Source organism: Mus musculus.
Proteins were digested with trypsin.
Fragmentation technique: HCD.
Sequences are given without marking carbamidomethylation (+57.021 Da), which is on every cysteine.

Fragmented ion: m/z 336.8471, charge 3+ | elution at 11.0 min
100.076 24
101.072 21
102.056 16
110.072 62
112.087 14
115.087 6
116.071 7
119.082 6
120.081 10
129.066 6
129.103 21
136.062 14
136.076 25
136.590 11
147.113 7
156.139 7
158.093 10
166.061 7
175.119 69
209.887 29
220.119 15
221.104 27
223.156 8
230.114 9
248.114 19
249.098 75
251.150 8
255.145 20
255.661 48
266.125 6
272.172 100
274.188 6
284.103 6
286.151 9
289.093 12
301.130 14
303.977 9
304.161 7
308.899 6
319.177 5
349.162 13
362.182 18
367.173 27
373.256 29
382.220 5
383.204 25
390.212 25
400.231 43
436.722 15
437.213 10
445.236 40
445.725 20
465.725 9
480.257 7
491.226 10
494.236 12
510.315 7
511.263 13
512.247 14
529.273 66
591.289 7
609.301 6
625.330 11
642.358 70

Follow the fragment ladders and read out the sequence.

Precursor neutral mass is 1007.519 Da (m/z 336.8471, charge state 3+).

With water plus a proton (19.018) as the starting point, the y ladder from the C-terminus reads:
y1 175.119: +156.101 = R
y2 272.172: +97.053 = P
y3 400.231: +128.059 = Q
y4 529.273: +129.042 = perhaps E
y5 642.358: +113.085 = L/I
From the last y ion to the intact peptide (MH+): 366.17 = residues not identified by this step

b fragments, read from the N-terminus, starting with one proton (1.007):
b2 230.114: +229.107 = a gap that could be Q + T
b3 367.173: +137.059 = H
b4 480.257: +113.084 = L/I
b5 609.301: +129.044 = perhaps E
Whole peptide (MH+, less water) minus the last b ion: 381.22 = residues not identified by this step

Sequence with mass gaps: <229.107>HL<129.044>QPR. L is written for L/I.

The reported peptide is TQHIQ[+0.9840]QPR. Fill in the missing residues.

TQ weighs 229.106, for the gap of 229.107.
Q[+0.9840] weighs 129.043, for the gap of 129.044.
Peptide mass: 1007.515 Da (calculated).

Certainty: 0.99
Fragment matches: [(101.072, "imm Q"), (110.072, "imm H"), (112.087, "imm R-NH3"), (136.590, "y2++"), (158.093, "y1-NH3+"), (175.119, "y1+"), (223.156, "int(HI-CO)"), (230.114, "b2+"), (251.150, "int(HI)"), (255.145, "y2-NH3+"), (266.125, "int(QH)"), (272.172, "y2+"), (349.162, "b3-H2O+"), (367.173, "b3+"), (382.220, "y3-H2O+"), (383.204, "y3-NH3+"), (390.212, "y6++"), (400.231, "y3+"), (445.725, "y7-NH3++"), (480.257, "b4+"), (511.263, "y4-H2O+"), (512.247, "y4-NH3+"), (529.273, "y4+"), (591.289, "b5-H2O+"), (609.301, "b5+"), (625.330, "y5-NH3+"), (642.358, "y5+")]